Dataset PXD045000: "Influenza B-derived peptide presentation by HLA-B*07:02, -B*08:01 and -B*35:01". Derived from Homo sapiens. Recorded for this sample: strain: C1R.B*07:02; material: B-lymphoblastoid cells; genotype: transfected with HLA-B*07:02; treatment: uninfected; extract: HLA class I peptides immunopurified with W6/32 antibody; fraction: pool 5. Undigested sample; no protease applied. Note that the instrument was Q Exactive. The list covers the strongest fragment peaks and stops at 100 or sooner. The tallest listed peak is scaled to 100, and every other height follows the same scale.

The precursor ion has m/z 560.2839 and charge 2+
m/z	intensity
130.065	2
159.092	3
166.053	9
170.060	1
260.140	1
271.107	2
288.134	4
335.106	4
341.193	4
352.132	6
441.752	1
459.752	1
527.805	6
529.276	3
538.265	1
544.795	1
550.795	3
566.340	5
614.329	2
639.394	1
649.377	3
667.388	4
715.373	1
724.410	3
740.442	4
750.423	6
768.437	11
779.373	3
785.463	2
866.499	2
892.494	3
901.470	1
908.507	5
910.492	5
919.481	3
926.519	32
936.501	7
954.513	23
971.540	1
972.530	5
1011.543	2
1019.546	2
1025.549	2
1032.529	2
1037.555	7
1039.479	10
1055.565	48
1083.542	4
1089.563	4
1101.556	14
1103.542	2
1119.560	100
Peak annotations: 166.053 = y1 +M[Oxidation]; 352.132 = y2 +W; 779.373 = y6; 1032.529 = y8 +PR; 341.193 = b3 +SPR; 566.340 = b5 +PK; 667.388 = b6 +T; 768.437 = b7 +T; 954.513 = b8 +W; 288.134 = y2-CH4SO; 715.373 = y6-CH4SO; 649.377 = b6-H2O; 750.423 = b7-H2O; 936.501 = b8-H2O; 639.394 = a6; 740.442 = a7; 926.519 = a8; 1119.560 = parent; 614.329 = internal PKTTW; 159.092 = W immonium
First choice: SPRPKTTWM[Oxidation] (very high)
Mods: oxidation on M9
Elemental formula: C49H78N14O14S
Theoretical neutral mass: 1118.5543 Da
Mass error: -0.9 ppm
Intensity explained: 61%
Cleavages seen: 6 of 8
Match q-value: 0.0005
Taxon: Homo sapiens